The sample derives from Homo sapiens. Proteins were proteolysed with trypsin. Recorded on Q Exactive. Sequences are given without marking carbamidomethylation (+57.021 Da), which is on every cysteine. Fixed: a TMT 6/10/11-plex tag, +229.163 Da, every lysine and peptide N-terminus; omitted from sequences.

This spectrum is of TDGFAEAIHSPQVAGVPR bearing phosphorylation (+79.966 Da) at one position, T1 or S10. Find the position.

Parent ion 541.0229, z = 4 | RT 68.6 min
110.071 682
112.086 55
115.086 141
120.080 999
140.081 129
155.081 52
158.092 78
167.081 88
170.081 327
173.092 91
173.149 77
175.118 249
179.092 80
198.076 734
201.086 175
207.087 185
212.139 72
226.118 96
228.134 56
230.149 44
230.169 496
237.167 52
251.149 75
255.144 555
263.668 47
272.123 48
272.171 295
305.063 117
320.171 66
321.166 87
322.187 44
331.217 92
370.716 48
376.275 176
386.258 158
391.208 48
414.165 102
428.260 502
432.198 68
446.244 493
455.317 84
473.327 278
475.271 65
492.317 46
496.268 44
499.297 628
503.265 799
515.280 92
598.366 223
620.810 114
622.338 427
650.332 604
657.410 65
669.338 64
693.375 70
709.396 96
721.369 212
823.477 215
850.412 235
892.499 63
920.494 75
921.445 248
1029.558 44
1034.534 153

The site turns out to be S10: TDGFAEAIHS(+79.97)PQVAGVPR. A fit to b2 at 446.244, b3 at 503.265 and b4 at 650.332 is obtained with S10 and not with T1.

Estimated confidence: secure
Peak assignments: 110.071 Imm-H, 112.086 Imm-R-NH3, 120.080 Imm-F, 158.092 y1-NH3, 173.092 AE-CO internal, 175.118 y1, 201.086 AE internal, 226.118 PQ internal, 228.134 QV internal, 230.169 cleaved tag, 251.149 IH internal, 255.144 y2-NH3, 272.123 AEA internal, 272.171 y2, 305.063 HS(+79.97) internal, 322.187 AIH internal, 331.217 b1, 428.260 y4, 446.244 b2, 475.271 a3, 499.297 y5, 503.265 b3, 515.280 y10-H3PO4++, 598.366 y6, 620.810 y11++, 622.338 a4, 650.332 b4, 669.338 b11-H3PO4++, 693.375 a5, 709.396 y7-NH3, 721.369 b5, 823.477 y8, 850.412 b6, 892.499 y9-H3PO4, 921.445 b7, 1029.558 y10-H3PO4, 1034.534 b8